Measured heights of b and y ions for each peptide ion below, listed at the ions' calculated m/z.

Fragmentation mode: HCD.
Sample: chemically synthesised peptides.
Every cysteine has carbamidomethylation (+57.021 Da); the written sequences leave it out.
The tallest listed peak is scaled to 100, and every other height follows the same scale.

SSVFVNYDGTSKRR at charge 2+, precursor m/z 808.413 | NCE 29
175.0713	5	b2
175.1190	51	y1
274.1397	19	b3
421.2082	24	b4
491.7569	3	y8²⁺
520.2766	12	b5
548.7783	5	y9²⁺
634.3195	5	b6
671.8467	15	y11²⁺
704.4162	100	y6
721.3810	9	y12²⁺
764.8970	4	y13²⁺
819.4431	7	y7
912.4098	17	b8
1096.5494	7	y9
1441.7070	10	b13

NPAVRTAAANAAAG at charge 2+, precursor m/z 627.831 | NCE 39
147.0764	26	y2
212.1030	36	b2
218.1135	7	y3
283.1401	19	b3
355.7008	11	b7²⁺
382.2085	7	b4
391.2194	26	b8²⁺
426.7379	73	b9²⁺
483.7594	39	b10²⁺
519.2780	23	b11²⁺
538.3096	7	b5
639.3573	5	b6
710.3944	17	b7
781.4315	28	b8
852.4686	100	b9
966.5115	64	b10
1037.5487	17	b11
1108.5858	4	b12

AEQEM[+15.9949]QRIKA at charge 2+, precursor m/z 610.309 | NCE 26
201.0870	52	b2
218.1499	46	y2
329.1456	35	b3
445.1953	22	b7²⁺
458.1881	22	b4
487.3351	19	y4
510.2688	100	y8²⁺
565.7848	53	b9²⁺
574.7900	98	y9²⁺
605.2236	15	b5
615.3937	20	y5
762.4291	33	y6
889.3832	25	b7
891.4717	48	y7
1002.4673	100	b8
1019.5302	39	y8

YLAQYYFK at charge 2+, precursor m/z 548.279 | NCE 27
147.1128	5	y1
277.1547	44	b2
294.1812	10	y2
348.1918	5	b3
374.6869	1	y5²⁺
410.2054	1	y6²⁺
457.2445	9	y3
466.7475	3	y7²⁺
476.2504	1	b4
620.3079	12	y4
639.3137	1	b5
748.3665	11	y5
802.3770	2	b6
819.4036	100	y6
932.4876	17	y7
949.4454	1	b7

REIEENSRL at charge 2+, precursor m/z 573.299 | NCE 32
132.1019	12	y1
286.1510	22	b2
288.2030	8	y2
375.2350	7	y3
399.2350	22	b3
429.7012	10	b7²⁺
489.2780	36	y4
507.7518	100	b8²⁺
528.2776	65	b4
618.3206	39	y5
657.3203	73	b5
747.3632	40	y6
771.3632	48	b6
858.3952	43	b7
860.4472	57	y7
989.4898	63	y8

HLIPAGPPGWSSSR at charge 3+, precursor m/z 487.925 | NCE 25
175.1190	1	y1
231.1472	2	b4²⁺
251.1503	9	b2
266.6657	2	b5²⁺
295.1765	5	b6²⁺
311.6508	1	y5²⁺
343.7029	7	b7²⁺
349.1830	4	y3
364.2343	24	b3
388.6879	7	y7²⁺
392.2292	1	b8²⁺
420.7400	1	b9²⁺
436.2150	13	y4
437.2143	49	y8²⁺
465.7250	2	y9²⁺
513.7796	1	b10²⁺
532.3242	4	b5
549.7700	2	y11²⁺
589.3456	96	b6
622.2944	8	y5
679.3158	18	y6
686.3984	2	b7
776.3686	100	y7
840.4727	5	b9
873.4213	2	y8
930.4428	1	y9
1001.4799	1	y10